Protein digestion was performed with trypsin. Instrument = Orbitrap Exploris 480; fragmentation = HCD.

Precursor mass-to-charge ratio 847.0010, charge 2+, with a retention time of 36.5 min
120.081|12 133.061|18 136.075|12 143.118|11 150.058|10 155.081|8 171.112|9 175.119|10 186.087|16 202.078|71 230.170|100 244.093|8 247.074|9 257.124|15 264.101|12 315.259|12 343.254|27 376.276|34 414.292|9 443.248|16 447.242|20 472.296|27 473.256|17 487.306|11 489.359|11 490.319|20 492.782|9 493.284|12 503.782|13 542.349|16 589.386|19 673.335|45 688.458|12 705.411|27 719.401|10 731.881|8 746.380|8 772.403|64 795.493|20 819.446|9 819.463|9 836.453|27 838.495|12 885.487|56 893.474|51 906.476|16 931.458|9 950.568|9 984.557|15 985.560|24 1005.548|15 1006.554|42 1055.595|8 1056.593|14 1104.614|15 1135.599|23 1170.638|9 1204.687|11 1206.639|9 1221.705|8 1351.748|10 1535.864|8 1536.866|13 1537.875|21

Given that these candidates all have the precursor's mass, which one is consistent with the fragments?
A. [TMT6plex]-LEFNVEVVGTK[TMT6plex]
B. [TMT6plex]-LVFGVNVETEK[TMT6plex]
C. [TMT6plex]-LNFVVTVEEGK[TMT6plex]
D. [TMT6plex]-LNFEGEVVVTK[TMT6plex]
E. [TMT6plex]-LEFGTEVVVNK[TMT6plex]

Choose E, [TMT6plex]-LEFGTEVVVNK[TMT6plex].

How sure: 99%
Peak assignments: y1 376.276 | y2 490.319 | y3 589.386 | y4 688.458 | y9 1221.705 | b1 343.254 | b2 472.296 | b6 906.476 | b7 1005.548 | b8 1104.614 | y9-NH3 1204.687 | a1 315.259 | Imm-F 120.081 | tag ion 230.170